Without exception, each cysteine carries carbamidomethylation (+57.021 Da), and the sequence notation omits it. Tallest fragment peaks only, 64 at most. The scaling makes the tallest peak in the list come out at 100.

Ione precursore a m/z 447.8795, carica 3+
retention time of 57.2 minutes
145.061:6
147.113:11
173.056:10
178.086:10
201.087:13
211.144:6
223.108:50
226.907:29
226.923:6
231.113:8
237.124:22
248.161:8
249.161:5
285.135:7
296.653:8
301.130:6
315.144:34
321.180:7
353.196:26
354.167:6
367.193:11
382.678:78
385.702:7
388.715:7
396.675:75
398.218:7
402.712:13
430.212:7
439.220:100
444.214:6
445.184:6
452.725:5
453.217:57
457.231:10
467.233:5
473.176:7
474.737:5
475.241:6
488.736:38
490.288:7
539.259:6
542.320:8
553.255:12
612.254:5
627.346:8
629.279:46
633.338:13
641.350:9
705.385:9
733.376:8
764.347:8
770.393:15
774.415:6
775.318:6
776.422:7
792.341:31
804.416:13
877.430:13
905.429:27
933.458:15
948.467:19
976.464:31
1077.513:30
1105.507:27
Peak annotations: 396.675 is b6++; 453.217 is b7++; 629.279 is b5+; 488.736 is b8++; 315.144 is b5++; 976.464 is b8+; 792.341 is b6+; 1077.513 is a9+; 905.429 is b7+; 1105.507 is b9+; 237.124 is y2+; 948.467 is a8+; 877.430 is a7+; 553.255 is b9++; 457.231 is internal-YHR; 173.056 is b2+; 764.347 is a6+; 473.176 is b4+; 444.214 is b7-H2O++; 775.318 is b6-NH3+; 445.184 is a4+; 145.061 is a2+; 612.254 is b5-NH3+
Best hit: GDYHRYLAEFA (near certain, 99%)
PTMs: none
Chemical formula: C62H84N16O18
Share of listed intensity explained: 48%
Backbone bonds with an ion: 7 of 10
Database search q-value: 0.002
Observed mass: 1340.617 Da
Stretches of unproven order: G1-D2, Y3-H4, F10-A11

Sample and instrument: Digest: trypsin. Instrument and fragmentation method: Orbitrap Exploris 480, HCD.